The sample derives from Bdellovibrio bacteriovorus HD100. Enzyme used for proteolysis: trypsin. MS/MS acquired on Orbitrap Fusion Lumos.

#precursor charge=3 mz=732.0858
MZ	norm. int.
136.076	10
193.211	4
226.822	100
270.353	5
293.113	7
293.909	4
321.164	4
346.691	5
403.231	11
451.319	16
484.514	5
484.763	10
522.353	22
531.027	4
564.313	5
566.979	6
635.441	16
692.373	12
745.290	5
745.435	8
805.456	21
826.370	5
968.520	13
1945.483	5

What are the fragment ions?
imm(Y) at 136.076, y(1) at 451.319, y(2) at 522.353, b(2) at 564.313, y(3) at 635.441, b(3) at 692.373, b(4) at 805.456, b(5) at 968.520

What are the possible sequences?
1. (tmtpro)-MQQLYYELSVLAK(tmtpro) - near certain, 99%

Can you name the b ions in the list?
b2, b3, b4 and b5.

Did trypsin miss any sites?
There are none.

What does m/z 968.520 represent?
mz=968.520; ion=b(5); description=the first 5 residues (MQQLY), charge 1+